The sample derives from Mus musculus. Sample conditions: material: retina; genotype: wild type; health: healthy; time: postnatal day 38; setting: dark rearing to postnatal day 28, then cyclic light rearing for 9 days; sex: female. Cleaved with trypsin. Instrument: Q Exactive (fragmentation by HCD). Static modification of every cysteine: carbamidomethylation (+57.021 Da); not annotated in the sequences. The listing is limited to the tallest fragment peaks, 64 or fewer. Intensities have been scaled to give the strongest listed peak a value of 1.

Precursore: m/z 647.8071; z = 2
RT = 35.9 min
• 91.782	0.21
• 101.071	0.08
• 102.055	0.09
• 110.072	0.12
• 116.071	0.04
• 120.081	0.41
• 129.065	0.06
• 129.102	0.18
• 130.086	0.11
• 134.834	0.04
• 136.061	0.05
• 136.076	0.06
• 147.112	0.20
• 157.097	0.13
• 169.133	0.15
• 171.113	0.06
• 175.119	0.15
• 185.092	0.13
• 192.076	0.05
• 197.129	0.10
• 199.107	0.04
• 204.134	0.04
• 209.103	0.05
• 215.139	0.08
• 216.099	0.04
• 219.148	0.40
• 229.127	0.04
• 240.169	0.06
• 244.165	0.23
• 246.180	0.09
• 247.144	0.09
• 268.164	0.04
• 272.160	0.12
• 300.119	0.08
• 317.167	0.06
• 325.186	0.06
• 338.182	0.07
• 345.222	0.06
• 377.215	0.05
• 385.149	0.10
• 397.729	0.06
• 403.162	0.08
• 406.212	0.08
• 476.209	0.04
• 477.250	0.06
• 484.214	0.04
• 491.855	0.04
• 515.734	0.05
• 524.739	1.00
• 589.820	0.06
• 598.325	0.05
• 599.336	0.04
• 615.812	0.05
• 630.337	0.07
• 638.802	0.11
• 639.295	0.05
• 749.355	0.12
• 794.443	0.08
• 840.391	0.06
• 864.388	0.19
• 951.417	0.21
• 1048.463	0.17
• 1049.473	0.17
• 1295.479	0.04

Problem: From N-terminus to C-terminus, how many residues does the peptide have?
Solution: 12 residues long.

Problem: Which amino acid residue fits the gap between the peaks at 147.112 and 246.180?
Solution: The gap comes to 99.068. The residue that fits is valine (V), residue mass 99.068.

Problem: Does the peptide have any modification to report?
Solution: No, there is none to report.

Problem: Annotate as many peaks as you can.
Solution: 147.112 is y1+ +K, 246.180 is y2+ +V, 406.212 is y3+ +C, 477.250 is y4+ +A, 749.355 is y7+ +GNT, 864.388 is y8+ +D, 951.417 is y9+ +S, 476.209 is y9++, 1048.463 is y10+ +P, 524.739 is y10++, 247.144 is b2+ +FV, 129.102 is y1-H2O+, 130.086 is y1-NH3+, 515.734 is y10-H2O++, 219.148 is a2+, 638.802 is parent-H2O++, 639.295 is parent-NH3++, 157.097 is int(PS-CO), 169.133 is int(VP-CO), 185.092 is int(PS), 197.129 is int(VP), 216.099 is int(NT), 300.119 is int(PSD), 120.081 is imm. F, 1049.473 is y10+ M+1

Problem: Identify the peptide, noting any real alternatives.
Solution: FVPSDGNTACVK (secure)